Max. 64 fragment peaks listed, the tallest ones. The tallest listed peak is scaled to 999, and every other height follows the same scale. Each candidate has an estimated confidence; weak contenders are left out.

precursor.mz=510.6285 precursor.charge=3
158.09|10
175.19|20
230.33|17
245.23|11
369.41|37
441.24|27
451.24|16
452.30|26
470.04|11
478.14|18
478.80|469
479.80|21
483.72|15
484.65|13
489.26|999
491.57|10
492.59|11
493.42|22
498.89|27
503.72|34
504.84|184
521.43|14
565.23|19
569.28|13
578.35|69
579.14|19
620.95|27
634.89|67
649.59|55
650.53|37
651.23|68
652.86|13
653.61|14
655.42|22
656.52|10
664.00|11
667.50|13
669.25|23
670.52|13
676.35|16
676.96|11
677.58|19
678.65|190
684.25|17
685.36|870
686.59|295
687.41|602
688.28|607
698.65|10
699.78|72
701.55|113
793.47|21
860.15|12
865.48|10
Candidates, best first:
1. [TMTpro]-K[TMTpro]GSC[Carbamidomethyl]NLSR | 98%
Mods: a TMTpro tag on the N-terminus, a TMTpro tag on K1 and carbamidomethylation on C4 | Molecular formula: C51[13C]14H114N16[15N]4O19S | Monoisotopic mass: 1528.8641 Da | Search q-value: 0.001 | Protein: Glutamine--fructose-6-phosphate aminotransferase [isomerizing] 1 (GFPT1, Q06210) | Residues: 251-258 | Neutral mass: 1528.864 Da
Peak identities:
b3++: 441.24
y4: 489.26
prec-H2O+++: 504.84
b5++: 578.35
b6++: 634.89
b7++: 678.65
y7: 793.47

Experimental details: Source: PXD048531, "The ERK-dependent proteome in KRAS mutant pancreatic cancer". The sample under study is from Homo sapiens. Conditions of this sample: material: cultured cells; health: pancreatic ductal adenocarcinoma (KRAS mutant); extract: total peptides (global proteome); multiplexed conditions: SCH772984 1 uM vs vehicle (DMSO), 1 h and 24 h; fraction: 16. Protein cleavage by trypsin. Instrument = Orbitrap Fusion Lumos; fragmentation = CID. Fragment m/z values are accurate only to about 0.5.